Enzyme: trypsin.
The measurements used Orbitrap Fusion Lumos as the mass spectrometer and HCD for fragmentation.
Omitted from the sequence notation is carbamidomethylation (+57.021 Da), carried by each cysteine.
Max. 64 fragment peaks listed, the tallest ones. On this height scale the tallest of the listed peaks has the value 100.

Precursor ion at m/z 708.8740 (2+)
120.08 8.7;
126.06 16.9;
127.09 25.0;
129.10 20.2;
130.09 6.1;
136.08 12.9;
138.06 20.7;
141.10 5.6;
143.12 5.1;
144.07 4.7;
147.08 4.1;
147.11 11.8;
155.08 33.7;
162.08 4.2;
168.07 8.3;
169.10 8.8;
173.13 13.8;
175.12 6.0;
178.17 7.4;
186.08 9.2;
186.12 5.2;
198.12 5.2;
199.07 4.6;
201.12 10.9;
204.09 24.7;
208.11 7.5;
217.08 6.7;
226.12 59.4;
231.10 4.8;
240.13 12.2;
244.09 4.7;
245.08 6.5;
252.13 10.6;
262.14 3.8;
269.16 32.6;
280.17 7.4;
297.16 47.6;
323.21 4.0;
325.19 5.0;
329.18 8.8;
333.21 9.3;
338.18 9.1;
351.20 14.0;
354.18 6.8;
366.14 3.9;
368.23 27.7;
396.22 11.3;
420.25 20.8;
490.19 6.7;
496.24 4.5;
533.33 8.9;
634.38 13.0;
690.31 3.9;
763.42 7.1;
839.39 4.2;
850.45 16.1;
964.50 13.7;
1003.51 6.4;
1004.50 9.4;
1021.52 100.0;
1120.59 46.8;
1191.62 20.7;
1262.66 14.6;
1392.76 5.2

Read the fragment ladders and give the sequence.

A precursor at m/z 708.8740 with charge 2+ means a neutral mass of 1415.733 Da.

y ions, from the C-terminus, starting at water plus a proton (19.018):
y1 147.11: +128.09 = K
y3 333.21: +186.10 = a gap (could be S + V, in either order)
y4 420.25: +87.04 = S
y5 533.33: +113.08 = L/I
y6 634.38: +101.05 = T
y7 763.42: +129.04 = E
y8 850.45: +87.03 = S
y9 964.50: +114.05 = N
y10 1021.52: +57.02 = G
y11 1120.59: +99.07 = V
y12 1191.62: +71.03 = A
y13 1262.66: +71.04 = A
Intact peptide (MH+) less the final y ion: 154.08 = a gap (could be G + P, in either order)

b ladder, starting at 1.007 for a proton, read from the N-terminus:
b2 155.08: +154.07 = a gap (could be G + P, in either order)
b3 226.12: +71.04 = A
b4 297.16: +71.04 = A
b5 396.22: +99.06 = V

Combined: [154.07]AAVGNSETLS[186.10]K. These steps give only the mass of each gap. Any L could be I.

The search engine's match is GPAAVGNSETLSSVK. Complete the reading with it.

154.07 = GP (calculated 154.074)
186.10 = SV (calculated 186.100)
Whole peptide: calculated 1415.726 Da, measured 1415.733.

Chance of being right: 0.99
Annotation: 147.11 y1, 333.21 y3, 420.25 y4, 533.33 y5, 634.38 y6, 763.42 y7, 850.45 y8, 964.50 y9, 1021.52 y10, 1120.59 y11, 1191.62 y12, 1262.66 y13, 155.08 b2, 226.12 b3, 297.16 b4, 396.22 b5, 129.10 y1-H2O, 130.09 y1-NH3, 1003.51 y10-H2O, 1004.50 y10-NH3, 208.11 b3-H2O, 127.09 a2, 198.12 a3, 269.16 a4, 368.23 a5, 141.10 PA-CO internal, 169.10 PA internal, 173.13 LS-CO internal, 199.07 SE-H2O internal, 201.12 LS internal, 217.08 SE internal, 231.10 ET internal, 240.13 PAA internal